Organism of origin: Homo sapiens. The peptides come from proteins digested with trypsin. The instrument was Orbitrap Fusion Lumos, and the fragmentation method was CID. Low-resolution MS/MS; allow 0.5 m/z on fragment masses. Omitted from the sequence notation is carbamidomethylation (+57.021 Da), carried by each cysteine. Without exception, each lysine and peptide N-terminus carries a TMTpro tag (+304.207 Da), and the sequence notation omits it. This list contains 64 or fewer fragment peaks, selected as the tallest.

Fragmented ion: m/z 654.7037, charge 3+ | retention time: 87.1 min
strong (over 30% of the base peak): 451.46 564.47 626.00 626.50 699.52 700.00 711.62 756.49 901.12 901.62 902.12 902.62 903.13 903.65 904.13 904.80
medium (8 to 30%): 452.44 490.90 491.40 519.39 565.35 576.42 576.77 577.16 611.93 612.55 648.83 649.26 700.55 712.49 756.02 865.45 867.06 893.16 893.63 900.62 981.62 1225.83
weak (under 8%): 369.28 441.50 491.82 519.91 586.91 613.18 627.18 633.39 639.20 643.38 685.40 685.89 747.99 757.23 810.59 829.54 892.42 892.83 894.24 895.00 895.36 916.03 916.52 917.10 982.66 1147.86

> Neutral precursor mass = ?
Applying (m/z − 1.00728) × 3 yields 1961.089 Da.

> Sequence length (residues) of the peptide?
Residues: 11.

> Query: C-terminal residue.
The residue is lysine (K).

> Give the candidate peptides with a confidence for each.
DYQRIGDVM[Oxidation]LK (99%)

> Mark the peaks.
451.46 y1, 452.44 y1 isotope, 490.90 b5++, 519.39 b6++, 564.47 y2, 565.35 y2 isotope, 577.16 b7++, 626.50 y8++ or b8++, 648.83 parent-H2O+++, 700.00 b9++, 711.62 y3, 712.49 y3 isotope, 756.49 b10++, 810.59 y4